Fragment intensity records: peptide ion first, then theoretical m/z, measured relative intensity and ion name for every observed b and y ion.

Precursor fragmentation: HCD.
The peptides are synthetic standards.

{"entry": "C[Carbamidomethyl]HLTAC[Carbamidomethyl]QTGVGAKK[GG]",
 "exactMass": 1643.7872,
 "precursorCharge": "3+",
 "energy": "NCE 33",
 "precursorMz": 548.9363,
 "mz": [517.3093, 673.3992, 583.2657, 298.0968, 774.4468, 616.3777, 743.2963, 389.2507, 460.2878, 411.1809, 512.2286, 871.3549, 372.1518, 261.1557, 1029.4241, 486.7049, 436.1811, 515.2157, 972.4026, 292.1365],
 "intensity": [100, 78, 49, 35, 35, 34, 33, 30, 30, 25, 21, 21, 16, 15, 15, 9, 6, 4, 4, 3],
 "assignment": ["y4", "y6", "b5", "b2", "y7", "y5", "b6", "y2", "y3", "b3", "b4", "b7", "b6^2", "y1", "b9", "b8^2", "b7^2", "b9^2", "b8", "b5^2"]}

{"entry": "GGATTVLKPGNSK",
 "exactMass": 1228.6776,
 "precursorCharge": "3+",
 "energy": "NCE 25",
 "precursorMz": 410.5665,
 "mz": [522.8060, 502.2620, 472.2822, 558.3246, 743.4410, 421.7584, 630.3569, 115.0502, 251.6346, 186.0873, 842.5094, 372.2242, 315.6821, 586.8353, 287.1350, 943.5571, 147.1128, 234.1448, 405.2092, 348.1878, 388.1827],
 "intensity": [100, 90, 73, 57, 35, 33, 25, 23, 17, 13, 12, 11, 7, 7, 5, 5, 4, 4, 4, 1, 1],
 "assignment": ["y10^2", "y5", "y9^2", "y11^2", "y7", "y8^2", "y6", "b2", "y5^2", "b3", "y8", "y7^2", "y6^2", "y12^2", "b4", "y9", "y1", "y2", "y4", "y3", "b5"]}

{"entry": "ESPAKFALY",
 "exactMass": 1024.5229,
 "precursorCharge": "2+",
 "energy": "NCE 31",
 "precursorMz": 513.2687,
 "mz": [405.2314, 182.0812, 809.4556, 295.1652, 217.0819, 712.4028, 641.3657, 513.2708, 731.3723, 844.4564, 448.7475, 660.3351],
 "intensity": [100, 90, 17, 14, 12, 8, 7, 4, 4, 3, 2, 1],
 "assignment": ["y7^2", "y1", "y7", "y2", "b2", "y6", "y5", "y4", "b7", "b8", "y8^2", "b6"]}

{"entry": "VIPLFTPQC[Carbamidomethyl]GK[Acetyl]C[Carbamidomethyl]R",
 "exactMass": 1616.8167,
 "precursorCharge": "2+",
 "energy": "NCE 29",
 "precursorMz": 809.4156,
 "mz": [947.4186, 703.3394, 1048.4663, 1195.5347, 474.2129, 1405.6715, 213.1598, 524.7368, 722.3073, 1308.6188, 310.2125, 562.2766, 598.2710, 850.3658, 335.1496, 175.1190, 423.2966, 570.3650, 671.4127],
 "intensity": [100, 73, 36, 32, 18, 15, 8, 8, 6, 6, 5, 5, 4, 4, 3, 2, 2, 2, 2],
 "assignment": ["y7", "y11^2", "y8", "y9", "y7^2", "y11", "b2", "y8^2", "y5", "y10", "b3", "y4", "y9^2", "y6", "y2", "y1", "b4", "b5", "b6"]}

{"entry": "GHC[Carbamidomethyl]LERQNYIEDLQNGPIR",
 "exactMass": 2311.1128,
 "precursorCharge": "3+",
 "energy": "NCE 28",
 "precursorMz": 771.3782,
 "mz": [1059.5234, 579.7591, 195.0876, 1041.5323, 636.3011, 758.3359, 684.3787, 498.2274, 912.4897, 979.5081, 700.8224, 556.3202, 797.4628, 1154.6165, 355.1183, 442.2773, 178.0628, 814.8779, 858.4448, 878.9072, 922.9661, 175.1190, 385.2558, 1158.5109, 441.2060, 468.2024, 753.3461, 935.9286, 964.4394, 995.4476, 1271.5950, 597.2449, 881.4047, 1317.6797],
 "intensity": [100, 86, 69, 62, 43, 40, 31, 29, 29, 29, 26, 24, 24, 21, 17, 17, 14, 14, 12, 12, 12, 7, 7, 7, 5, 5, 5, 5, 5, 5, 5, 2, 2, 2],
 "assignment": ["y17^2", "b9^2", "b2", "y9", "b10^2", "b12^2", "y6", "b8^2", "y8", "y16^2", "b11^2", "y5", "y7", "y10", "b3", "y4", "b3^2", "b13^2", "y14^2", "b14^2", "y15^2", "y1", "y3", "b9", "b7^2", "b4", "b6", "b15^2", "b16^2", "b8", "b10", "b5", "b7", "y11"]}

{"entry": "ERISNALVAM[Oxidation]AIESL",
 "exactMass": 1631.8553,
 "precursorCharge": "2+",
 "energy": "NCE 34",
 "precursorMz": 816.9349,
 "mz": [883.4996, 477.7720, 784.4312, 442.2534, 954.5367, 1172.6093, 219.1339, 132.1019, 551.2897, 671.3471, 392.7192, 1101.5721, 1285.6932, 348.1765, 586.8082, 600.3100, 643.3503, 1414.7358, 286.1510, 399.2350, 486.2671, 750.3702, 461.2606],
 "intensity": [100, 87, 81, 75, 64, 56, 51, 44, 40, 29, 24, 24, 17, 11, 11, 9, 9, 9, 6, 4, 4, 3, 2],
 "assignment": ["b8", "b9^2", "b7", "b8^2", "b9", "b11", "y2", "y1", "b10^2", "b6", "b7^2", "b10", "b12", "y3", "b11^2", "b5", "b12^2", "b13", "b2", "b3", "b4", "y7", "y4"]}

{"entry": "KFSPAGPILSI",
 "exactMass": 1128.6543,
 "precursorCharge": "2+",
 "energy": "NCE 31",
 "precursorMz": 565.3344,
 "mz": [219.1339, 798.4509, 911.5349, 132.1019, 588.3140, 343.1870, 998.5670, 332.2180, 399.7291, 531.2925, 499.7871, 767.4662, 276.1707, 456.2711, 599.3763, 542.3548],
 "intensity": [100, 81, 63, 31, 25, 23, 21, 9, 8, 8, 7, 7, 4, 4, 4, 2],
 "assignment": ["y2", "b8", "b9", "y1", "b6", "b7^2", "b10", "y3", "b8^2", "b5", "b10^2", "y8", "b2", "b9^2", "y6", "y5"]}

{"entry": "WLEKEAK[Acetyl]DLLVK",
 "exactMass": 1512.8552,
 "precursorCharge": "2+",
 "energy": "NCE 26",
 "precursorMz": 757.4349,
 "mz": [607.8531, 1214.6991, 957.5615, 472.3493, 1085.6565, 578.3058, 1042.5204, 300.1707, 1268.6885, 147.1128, 246.1812, 664.3952, 828.5189, 1155.6045, 634.8479, 1367.7570, 429.2133, 521.7639, 543.3319, 686.3508, 927.4935, 587.3763, 684.3821, 359.2653, 557.3082, 1327.7832],
 "intensity": [100, 74, 73, 53, 52, 47, 46, 44, 43, 42, 41, 41, 41, 36, 32, 32, 31, 23, 19, 16, 15, 14, 14, 12, 5, 4],
 "assignment": ["y10^2", "y10", "y8", "y4", "y9", "b9^2", "b8", "b2", "b10", "y1", "y2", "y11^2", "y7", "b9", "b10^2", "b11", "b3", "b8^2", "y9^2", "b5", "b7", "y5", "b11^2", "y3", "b4", "y11"]}

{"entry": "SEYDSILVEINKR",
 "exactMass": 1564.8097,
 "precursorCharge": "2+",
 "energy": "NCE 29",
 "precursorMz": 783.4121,
 "mz": [871.5359, 758.4519, 659.3835, 175.1190, 675.3748, 217.0819, 1071.6521, 530.3409, 1186.6790, 536.3297, 984.6201, 495.1722, 417.2568, 582.2042, 695.2883],
 "intensity": [100, 82, 64, 46, 43, 41, 32, 30, 27, 24, 23, 19, 16, 16, 16],
 "assignment": ["y7", "y6", "y5", "y1", "y11^2", "b2", "y9", "y4", "y10", "y9^2", "y8", "b4", "y3", "b5", "b6"]}

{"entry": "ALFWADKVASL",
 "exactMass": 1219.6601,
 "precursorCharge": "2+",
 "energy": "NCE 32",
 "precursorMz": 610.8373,
 "mz": [703.3985, 185.1284, 889.4778, 219.1339, 332.1969, 632.3614, 132.1019, 1036.5463, 931.5036, 1002.5407, 518.2762, 589.3133, 517.3344, 832.4352, 518.7767, 290.1711, 445.2425, 1089.5728],
 "intensity": [100, 68, 68, 50, 37, 34, 27, 27, 25, 16, 14, 10, 9, 7, 6, 5, 4, 4],
 "assignment": ["y7", "b2", "y8", "y2", "b3", "y6", "y1", "y9", "b8", "b9", "b4", "b5", "y5", "b7", "y9^2", "y3", "y8^2", "b10"]}

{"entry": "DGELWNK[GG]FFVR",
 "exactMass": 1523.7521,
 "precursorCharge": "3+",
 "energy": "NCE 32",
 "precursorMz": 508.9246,
 "mz": [568.3242, 421.2558, 302.0983, 924.5050, 175.1190, 173.0557, 274.1874, 810.4621, 555.7958, 405.7347, 415.1823, 462.7561, 612.3378, 1110.5844, 601.2617, 715.3046, 957.4424, 211.1315, 284.6657],
 "intensity": [100, 73, 40, 31, 23, 19, 19, 18, 15, 11, 10, 8, 8, 7, 6, 3, 3, 2, 1],
 "assignment": ["y4", "y3", "b3", "y6", "y1", "b2", "y2", "y5", "y7^2", "y5^2", "b4", "y6^2", "y8^2", "y7", "b5", "b6", "b7", "y3^2", "y4^2"]}

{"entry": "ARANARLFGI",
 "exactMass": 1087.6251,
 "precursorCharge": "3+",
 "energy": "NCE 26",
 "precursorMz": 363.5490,
 "mz": [479.2725, 320.6855, 450.7617, 377.2275, 132.1019, 189.1234, 299.1826, 484.2627],
 "intensity": [100, 20, 18, 9, 8, 5, 1, 1],
 "assignment": ["b9^2", "b6^2", "b8^2", "b7^2", "y1", "y2", "b3", "b5"]}

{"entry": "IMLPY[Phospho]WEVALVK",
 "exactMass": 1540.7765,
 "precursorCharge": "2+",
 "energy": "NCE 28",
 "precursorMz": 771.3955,
 "mz": [592.7912, 649.3333, 1184.5752, 245.1318, 1297.6592, 147.1128, 358.2159, 1087.5223, 844.4927, 246.1812, 430.3024],
 "intensity": [100, 51, 43, 29, 7, 4, 4, 4, 3, 2, 1],
 "assignment": ["y9^2", "y10^2", "y9", "b2", "y10", "y1", "b3", "y8", "y7", "y2", "y4"]}